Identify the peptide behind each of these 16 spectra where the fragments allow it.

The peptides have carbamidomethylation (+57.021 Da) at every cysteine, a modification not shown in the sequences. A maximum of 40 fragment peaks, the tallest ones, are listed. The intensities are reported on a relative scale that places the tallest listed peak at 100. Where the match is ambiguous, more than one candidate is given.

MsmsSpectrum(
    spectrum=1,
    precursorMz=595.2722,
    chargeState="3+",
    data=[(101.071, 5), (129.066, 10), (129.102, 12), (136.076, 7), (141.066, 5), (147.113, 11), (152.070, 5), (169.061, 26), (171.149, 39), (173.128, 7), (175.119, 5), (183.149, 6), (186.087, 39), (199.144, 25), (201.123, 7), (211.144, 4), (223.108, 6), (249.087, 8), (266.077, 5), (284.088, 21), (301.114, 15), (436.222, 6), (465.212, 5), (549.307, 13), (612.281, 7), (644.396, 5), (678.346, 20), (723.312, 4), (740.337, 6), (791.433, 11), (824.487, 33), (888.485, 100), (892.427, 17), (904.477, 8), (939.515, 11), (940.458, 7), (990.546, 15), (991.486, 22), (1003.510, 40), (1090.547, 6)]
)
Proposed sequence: no confident match

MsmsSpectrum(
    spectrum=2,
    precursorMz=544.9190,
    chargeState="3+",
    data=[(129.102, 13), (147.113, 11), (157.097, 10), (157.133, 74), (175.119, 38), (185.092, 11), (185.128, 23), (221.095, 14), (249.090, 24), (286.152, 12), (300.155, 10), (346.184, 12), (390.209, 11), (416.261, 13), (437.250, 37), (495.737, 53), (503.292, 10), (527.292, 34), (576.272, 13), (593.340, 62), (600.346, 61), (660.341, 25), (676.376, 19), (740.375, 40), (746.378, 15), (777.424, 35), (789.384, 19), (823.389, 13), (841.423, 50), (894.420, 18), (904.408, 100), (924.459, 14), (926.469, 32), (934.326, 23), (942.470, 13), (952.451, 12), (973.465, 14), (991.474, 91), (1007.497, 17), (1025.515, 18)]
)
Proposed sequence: KTEDDDDDVPISQR
Confidence: highly likely, 90%
Labelled peaks: {"175.12": "y1", "286.15": "y2-NH3", "390.21": "y3", "503.29": "y4", "600.35": "y5", "934.33": "b8"}

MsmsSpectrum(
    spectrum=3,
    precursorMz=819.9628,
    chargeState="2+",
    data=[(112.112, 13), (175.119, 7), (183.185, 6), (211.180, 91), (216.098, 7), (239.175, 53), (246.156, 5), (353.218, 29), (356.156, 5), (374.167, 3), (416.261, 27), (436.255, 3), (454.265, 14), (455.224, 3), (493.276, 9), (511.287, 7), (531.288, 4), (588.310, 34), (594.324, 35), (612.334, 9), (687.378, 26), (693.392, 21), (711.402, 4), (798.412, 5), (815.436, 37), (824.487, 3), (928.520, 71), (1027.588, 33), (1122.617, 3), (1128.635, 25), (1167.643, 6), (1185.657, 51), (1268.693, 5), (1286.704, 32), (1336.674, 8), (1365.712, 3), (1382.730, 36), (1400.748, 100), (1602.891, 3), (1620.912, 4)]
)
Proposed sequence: none found

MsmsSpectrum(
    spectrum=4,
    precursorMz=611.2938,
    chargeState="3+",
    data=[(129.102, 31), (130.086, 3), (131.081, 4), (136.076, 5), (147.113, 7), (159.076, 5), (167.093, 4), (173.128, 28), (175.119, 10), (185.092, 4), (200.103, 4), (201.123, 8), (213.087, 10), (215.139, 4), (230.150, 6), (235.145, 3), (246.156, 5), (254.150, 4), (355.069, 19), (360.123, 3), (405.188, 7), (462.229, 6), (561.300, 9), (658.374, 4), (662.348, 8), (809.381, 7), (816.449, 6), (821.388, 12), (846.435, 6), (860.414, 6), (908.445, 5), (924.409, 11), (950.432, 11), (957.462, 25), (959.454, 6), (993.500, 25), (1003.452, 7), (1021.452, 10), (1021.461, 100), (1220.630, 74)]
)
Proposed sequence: no confident match

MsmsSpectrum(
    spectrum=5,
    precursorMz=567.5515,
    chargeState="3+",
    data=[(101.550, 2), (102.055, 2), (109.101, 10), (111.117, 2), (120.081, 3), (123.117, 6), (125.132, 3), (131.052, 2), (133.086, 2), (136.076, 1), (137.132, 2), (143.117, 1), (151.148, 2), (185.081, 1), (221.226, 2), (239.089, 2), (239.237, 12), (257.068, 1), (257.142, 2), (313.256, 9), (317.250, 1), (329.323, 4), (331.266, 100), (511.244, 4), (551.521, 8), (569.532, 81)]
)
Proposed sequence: unidentified

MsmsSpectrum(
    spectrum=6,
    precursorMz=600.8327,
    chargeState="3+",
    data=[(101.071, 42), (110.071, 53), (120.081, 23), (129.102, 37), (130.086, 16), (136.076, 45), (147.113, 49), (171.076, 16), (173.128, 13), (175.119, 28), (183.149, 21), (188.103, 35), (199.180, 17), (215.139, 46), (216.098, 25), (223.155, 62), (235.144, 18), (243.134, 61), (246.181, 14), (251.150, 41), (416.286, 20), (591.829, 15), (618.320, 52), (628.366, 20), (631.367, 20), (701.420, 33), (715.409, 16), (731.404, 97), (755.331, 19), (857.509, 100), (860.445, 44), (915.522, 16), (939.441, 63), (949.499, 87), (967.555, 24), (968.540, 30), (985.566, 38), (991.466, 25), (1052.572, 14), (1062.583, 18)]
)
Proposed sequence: not identified

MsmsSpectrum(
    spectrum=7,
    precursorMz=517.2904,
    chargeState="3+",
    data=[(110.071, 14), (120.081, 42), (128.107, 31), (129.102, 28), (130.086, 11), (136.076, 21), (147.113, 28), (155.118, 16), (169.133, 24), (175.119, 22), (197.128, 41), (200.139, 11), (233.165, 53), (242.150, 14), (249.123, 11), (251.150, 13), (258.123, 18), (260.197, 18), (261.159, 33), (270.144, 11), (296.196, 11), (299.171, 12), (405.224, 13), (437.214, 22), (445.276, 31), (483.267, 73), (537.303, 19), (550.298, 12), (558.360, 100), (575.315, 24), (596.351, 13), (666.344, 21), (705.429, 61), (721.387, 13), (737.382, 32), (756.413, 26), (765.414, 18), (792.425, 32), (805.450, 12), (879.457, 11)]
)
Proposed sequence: no reliable match

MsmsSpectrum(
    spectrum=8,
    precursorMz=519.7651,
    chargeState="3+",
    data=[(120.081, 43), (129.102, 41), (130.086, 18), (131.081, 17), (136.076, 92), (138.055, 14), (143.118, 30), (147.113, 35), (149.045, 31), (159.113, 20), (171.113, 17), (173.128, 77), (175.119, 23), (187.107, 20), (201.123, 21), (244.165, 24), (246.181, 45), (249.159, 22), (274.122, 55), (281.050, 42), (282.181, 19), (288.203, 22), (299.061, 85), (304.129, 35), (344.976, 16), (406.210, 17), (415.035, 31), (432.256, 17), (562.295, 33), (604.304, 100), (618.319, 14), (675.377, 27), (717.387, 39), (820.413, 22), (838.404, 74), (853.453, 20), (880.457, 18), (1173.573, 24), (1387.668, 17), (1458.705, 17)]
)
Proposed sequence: no peptide assigned

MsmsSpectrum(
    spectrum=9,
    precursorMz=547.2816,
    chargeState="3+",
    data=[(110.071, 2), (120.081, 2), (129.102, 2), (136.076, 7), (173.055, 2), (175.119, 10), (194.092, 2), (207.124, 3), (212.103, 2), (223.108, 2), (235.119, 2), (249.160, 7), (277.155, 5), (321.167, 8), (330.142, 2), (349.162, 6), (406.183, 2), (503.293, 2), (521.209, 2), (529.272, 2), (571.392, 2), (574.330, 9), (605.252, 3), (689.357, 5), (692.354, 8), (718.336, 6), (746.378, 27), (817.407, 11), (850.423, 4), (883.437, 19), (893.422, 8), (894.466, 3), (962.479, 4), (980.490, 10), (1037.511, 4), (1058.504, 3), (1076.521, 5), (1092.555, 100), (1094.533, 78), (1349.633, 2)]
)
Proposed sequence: unknown

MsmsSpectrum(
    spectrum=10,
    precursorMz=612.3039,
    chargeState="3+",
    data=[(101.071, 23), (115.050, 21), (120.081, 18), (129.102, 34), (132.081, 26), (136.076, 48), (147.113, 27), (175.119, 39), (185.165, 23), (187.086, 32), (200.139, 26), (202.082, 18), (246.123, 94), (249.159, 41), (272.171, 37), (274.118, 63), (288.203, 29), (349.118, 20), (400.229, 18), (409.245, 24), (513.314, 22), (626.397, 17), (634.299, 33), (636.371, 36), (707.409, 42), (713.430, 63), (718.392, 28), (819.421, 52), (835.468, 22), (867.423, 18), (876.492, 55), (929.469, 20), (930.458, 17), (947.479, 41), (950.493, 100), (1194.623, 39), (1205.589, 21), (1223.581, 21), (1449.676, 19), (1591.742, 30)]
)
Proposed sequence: unknown

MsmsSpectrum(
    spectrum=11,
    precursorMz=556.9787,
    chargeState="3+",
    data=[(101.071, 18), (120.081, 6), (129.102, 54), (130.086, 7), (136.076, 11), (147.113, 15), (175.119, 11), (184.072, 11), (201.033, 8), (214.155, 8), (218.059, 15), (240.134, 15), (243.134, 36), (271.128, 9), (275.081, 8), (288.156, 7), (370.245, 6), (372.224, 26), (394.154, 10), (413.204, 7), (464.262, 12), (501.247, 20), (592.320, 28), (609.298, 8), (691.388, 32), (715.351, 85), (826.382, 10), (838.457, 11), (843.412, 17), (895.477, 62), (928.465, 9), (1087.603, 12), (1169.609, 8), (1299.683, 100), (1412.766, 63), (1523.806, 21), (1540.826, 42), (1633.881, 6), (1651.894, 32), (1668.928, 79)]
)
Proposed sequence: no confident match

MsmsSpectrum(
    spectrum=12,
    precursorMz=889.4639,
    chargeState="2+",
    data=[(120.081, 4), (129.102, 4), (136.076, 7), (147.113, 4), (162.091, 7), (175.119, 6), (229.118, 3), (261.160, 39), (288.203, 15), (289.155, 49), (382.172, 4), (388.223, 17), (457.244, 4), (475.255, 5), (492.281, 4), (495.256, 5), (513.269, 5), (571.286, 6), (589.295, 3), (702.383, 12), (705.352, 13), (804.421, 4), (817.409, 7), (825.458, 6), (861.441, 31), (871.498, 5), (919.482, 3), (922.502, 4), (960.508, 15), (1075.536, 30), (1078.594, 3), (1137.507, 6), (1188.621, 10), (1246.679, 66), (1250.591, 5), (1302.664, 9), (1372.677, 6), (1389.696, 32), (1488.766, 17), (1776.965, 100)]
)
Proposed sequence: LLSTLLTEM[Oxidation]DGLEQAK
Confidence: more likely than not, 80%
Runners-up: TINM[Oxidation]IIGGSGDASINGIK isolated at M+1 - less likely, 5%; anything else - less likely, 15%
Labelled peaks (best match): {"129.10": "y1-H2O", "147.11": "y1", "457.24": "y4-H2O", "475.26": "y4", "1137.51": "y10", "1250.59": "y11"}

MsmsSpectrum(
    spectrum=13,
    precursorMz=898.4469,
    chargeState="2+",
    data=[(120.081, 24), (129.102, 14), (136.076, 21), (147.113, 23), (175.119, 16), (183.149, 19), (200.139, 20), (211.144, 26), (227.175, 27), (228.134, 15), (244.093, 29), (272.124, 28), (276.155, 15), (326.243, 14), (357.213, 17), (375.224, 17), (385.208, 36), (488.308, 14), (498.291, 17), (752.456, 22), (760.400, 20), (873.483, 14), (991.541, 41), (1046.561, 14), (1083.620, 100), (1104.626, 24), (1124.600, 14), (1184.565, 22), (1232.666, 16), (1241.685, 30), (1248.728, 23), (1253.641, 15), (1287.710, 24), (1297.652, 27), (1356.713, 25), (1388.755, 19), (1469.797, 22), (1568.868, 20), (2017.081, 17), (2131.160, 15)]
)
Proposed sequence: unidentified

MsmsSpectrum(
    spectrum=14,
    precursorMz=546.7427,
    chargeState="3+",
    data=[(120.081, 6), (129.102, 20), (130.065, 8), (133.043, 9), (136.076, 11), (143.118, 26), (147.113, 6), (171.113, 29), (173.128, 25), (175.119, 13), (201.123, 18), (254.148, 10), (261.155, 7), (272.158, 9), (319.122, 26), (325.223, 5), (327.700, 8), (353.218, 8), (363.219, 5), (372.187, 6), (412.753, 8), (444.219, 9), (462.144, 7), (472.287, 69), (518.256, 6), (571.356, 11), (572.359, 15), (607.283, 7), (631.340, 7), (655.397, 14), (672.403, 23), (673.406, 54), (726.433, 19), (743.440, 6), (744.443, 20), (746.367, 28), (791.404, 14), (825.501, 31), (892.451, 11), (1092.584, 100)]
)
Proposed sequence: none found

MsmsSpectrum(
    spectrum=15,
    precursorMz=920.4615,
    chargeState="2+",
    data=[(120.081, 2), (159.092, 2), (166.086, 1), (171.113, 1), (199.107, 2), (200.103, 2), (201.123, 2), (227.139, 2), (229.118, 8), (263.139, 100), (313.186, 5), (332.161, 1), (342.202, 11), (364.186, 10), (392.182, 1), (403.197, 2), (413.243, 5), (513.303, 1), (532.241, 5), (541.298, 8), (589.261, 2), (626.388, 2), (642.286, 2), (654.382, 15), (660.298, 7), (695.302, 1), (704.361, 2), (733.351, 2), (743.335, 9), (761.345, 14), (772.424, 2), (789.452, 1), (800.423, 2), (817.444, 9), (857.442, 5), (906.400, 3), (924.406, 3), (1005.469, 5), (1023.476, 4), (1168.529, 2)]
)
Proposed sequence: none found

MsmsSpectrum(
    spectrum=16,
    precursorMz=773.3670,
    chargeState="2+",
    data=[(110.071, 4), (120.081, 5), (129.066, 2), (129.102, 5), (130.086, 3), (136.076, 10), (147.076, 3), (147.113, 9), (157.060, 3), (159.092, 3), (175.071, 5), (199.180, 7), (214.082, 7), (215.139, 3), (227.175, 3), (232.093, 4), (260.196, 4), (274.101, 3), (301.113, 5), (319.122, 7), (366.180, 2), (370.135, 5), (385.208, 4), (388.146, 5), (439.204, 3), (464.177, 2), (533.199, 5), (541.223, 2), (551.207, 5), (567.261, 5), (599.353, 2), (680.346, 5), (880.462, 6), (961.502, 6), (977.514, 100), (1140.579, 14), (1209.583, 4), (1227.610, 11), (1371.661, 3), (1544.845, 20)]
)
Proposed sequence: not identified

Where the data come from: The sample comes from Nicotiana benthamiana. Proteolysis was carried out with trypsin. The peak lists were processed by MaxQuant, which moves fragments of known charge to their 1+ m/z.